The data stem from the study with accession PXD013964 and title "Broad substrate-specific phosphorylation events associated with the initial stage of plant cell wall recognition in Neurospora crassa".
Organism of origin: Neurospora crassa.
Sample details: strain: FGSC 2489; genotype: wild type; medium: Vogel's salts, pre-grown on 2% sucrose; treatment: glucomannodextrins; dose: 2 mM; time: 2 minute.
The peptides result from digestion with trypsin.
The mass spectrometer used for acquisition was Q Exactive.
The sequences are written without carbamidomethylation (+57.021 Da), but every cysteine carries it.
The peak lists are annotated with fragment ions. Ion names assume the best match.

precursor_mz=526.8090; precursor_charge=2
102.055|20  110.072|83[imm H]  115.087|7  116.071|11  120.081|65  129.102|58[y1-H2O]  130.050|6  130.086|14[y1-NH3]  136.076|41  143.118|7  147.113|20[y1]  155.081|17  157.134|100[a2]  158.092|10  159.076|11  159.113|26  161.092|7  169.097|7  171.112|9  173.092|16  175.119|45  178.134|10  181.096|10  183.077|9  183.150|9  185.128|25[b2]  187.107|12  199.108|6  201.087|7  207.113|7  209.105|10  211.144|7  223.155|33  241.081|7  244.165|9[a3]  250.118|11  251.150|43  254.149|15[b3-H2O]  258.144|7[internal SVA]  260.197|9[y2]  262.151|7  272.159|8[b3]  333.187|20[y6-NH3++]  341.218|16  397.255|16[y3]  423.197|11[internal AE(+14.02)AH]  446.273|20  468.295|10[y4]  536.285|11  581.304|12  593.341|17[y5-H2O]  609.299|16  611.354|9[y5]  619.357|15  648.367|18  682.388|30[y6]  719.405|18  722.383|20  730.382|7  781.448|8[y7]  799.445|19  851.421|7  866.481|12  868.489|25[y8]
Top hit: AISVAE(+14.02)AHLK, 90%
Elemental formula: C47H81N13O14
Share of listed intensity explained: 42%
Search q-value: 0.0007
Organism: Neurospora crassa
Precursor neutral mass: 1051.603 Da
Residues whose order the peaks leave open: A1-I2